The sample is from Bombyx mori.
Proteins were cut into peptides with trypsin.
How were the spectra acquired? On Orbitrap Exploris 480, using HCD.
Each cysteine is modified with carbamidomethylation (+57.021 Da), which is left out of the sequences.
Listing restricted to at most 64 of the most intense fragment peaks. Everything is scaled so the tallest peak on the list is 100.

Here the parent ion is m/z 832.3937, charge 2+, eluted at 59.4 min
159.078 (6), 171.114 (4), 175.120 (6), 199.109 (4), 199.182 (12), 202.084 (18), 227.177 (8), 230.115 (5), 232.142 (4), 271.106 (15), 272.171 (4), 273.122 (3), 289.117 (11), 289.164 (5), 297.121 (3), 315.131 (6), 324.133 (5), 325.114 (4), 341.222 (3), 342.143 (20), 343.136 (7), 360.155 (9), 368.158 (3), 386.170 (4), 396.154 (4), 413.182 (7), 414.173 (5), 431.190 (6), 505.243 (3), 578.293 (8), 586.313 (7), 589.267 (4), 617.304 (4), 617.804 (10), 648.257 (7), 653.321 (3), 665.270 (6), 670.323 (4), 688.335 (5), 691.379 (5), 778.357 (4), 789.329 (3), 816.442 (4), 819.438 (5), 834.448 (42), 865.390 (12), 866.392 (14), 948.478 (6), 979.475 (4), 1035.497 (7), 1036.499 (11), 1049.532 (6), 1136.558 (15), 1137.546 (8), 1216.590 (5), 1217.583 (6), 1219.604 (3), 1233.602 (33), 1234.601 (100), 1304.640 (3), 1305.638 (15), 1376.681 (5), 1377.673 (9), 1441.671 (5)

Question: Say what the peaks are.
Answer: 175.120 is y1 +R, 289.164 is y2 +N, 505.243 is y4 +SE, 665.270 is y5 +C, 778.357 is y6 +I, 865.390 is y7 +S, 1035.497 is y9 +GL, 1136.558 is y10 +T, 1233.602 is y11 +P, 617.304 is y11++, 1304.640 is y12 +A, 688.335 is y13++ +A, 202.084 is b2 +SN, 289.117 is b3 +S, 360.155 is b4 +A, 431.190 is b5 +A, 271.106 is b3-H2O, 342.143 is b4-H2O, 413.182 is b5-H2O, 230.115 is int SAA, 273.122 is int NSA

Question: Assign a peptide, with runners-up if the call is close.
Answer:
1. SNSAAPTGLSICSENR, probability 99%

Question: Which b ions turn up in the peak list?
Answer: b2, b3, b4 and b5.

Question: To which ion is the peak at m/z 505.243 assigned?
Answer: The ion y4 gives the peak at m/z 505.243; it corresponds to the last 4 residues (SENR), charge 1+.

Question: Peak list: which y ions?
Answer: y1, y2, y4, y5, y6, y7, y9, y10, y11, y12 and y13.

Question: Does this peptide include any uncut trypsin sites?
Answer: Count: 0.